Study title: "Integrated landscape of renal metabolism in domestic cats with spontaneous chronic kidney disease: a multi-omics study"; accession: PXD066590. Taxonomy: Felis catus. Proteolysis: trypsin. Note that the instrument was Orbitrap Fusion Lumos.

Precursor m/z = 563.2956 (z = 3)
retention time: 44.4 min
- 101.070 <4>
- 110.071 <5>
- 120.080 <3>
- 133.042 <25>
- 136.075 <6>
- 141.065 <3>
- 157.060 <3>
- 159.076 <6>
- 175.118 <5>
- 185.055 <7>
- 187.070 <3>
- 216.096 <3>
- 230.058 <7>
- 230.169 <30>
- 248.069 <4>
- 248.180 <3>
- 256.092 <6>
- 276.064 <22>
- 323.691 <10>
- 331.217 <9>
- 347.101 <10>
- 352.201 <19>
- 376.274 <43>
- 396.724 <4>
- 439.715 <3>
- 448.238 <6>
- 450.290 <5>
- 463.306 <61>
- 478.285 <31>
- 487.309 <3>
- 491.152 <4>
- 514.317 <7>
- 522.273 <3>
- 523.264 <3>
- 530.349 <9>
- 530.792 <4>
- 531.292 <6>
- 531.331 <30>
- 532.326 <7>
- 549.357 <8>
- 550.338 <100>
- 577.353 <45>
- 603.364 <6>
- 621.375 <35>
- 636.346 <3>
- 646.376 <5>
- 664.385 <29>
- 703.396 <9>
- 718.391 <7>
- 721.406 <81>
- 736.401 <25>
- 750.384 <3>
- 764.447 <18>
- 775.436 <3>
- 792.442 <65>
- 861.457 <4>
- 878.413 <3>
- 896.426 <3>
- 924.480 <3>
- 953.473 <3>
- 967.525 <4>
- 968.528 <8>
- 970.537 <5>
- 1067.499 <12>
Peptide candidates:
1) (+229.16)-TFVSGAC(+57.02)DASSK(+229.16): 99%
Theoretical neutral mass: 1686.8653 Da
Mass error: -0.2 ppm
Bonds covered: 11 of 11
Protein match: G protein subunit beta 4 (GNB4, A0ABI7Z5G8)
Protein positions: 198-209
Taxon: Felis catus
Ion assignments: 120.08 (Imm-F), 133.04 (Imm-C(cam)), 141.07 (internal-AS-H2O), 159.08 (internal-AS), 187.07 (internal-DA), 216.10 (internal-SGA), 230.17 (cleaved tag), 248.07 (internal-C(+57.02)D-CO), 276.06 (internal-C(+57.02)D), 331.22 (b1), 347.10 (internal-AC(+57.02)D), 376.27 (y1), 439.72 (y6-H2O++), 450.29 (a2), 463.31 (y2), 478.29 (b2), 532.33 (y3-H2O), 549.36 (a3), 550.34 (y3), 577.35 (b3), 603.36 (y4-H2O), 621.38 (y4), 646.38 (b4-H2O), 664.39 (b4), 703.40 (b5-H2O), 718.39 (y5-H2O), 721.41 (b5), 736.40 (y5), 764.45 (a6), 792.44 (b6), 878.41 (y6-H2O), 896.43 (y6), 1067.50 (b8)